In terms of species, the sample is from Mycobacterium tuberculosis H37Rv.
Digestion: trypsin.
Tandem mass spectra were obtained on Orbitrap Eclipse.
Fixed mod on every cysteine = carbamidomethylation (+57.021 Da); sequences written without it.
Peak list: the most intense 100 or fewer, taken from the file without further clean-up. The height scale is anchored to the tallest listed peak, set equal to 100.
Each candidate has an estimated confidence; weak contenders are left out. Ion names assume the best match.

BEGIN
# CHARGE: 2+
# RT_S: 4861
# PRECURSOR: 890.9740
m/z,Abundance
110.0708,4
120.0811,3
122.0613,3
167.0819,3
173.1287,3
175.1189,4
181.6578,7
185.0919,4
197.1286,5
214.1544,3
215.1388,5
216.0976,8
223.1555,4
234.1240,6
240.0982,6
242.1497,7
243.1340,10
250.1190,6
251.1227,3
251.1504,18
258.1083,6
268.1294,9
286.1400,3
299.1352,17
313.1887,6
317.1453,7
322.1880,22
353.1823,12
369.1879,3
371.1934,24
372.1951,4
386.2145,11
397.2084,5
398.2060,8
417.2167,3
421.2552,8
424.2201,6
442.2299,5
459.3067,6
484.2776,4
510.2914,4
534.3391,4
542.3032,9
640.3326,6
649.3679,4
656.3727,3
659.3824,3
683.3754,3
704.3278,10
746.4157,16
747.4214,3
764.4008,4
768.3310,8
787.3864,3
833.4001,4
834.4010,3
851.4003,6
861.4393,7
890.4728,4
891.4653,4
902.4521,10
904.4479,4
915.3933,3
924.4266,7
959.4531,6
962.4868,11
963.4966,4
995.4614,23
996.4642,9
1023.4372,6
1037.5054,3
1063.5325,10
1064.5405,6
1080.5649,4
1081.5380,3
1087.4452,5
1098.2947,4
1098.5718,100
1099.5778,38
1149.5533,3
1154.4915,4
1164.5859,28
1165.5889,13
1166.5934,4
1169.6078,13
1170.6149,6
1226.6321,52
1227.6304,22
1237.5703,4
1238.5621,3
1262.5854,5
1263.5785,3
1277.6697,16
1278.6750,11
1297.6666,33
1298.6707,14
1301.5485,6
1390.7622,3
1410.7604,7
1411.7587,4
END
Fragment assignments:
- y1+ +R, 175.1189
- y4+ +GPG, 386.2145
- y6+ +GV, 542.3032
- y9+ +SCI, 902.4521
- y11+ +PV, 1098.5718
- y12+ +A, 1169.6078
- y13+ +G, 1226.6321
- y14+ +A, 1297.6666
- y15+ +L, 1410.7604
- b2+ +LE, 243.1340
- b3+ +Q, 371.1934
- b4+ +L, 484.2776
- b7+ +AGA, 683.3754
- y4-NH3+, 369.1879
- y11-H2O+, 1080.5649
- y11-NH3+, 1081.5380
- y14-H2O++, 640.3326
- b3-H2O+, 353.1823
- a2+, 215.1388
- internal PV, 197.1286
- internal QL-CO, 214.1544
- internal EQ-H2O, 240.0982
- internal QL, 242.1497
- internal EQ, 258.1083
- internal QLA, 313.1887
- internal EQLA, 442.2299
- b3+ isotope, 372.1951
- y11+ isotope, 1099.5778
- y12+ isotope, 1170.6149
- y13+ isotope, 1227.6304
- y14+ isotope, 1298.6707
- y15+ isotope, 1411.7587
Assignment: LEQLAGAPVSCIGVGPGR (confidence 99%)
Mods: only the fixed ones | Monoisotopic mass: 1779.9302 Da | Precursor mass error: +1.8 ppm | Share of listed intensity explained: 49% | Source protein: Adenylosuccinate synthetase (purA, P9WHN3)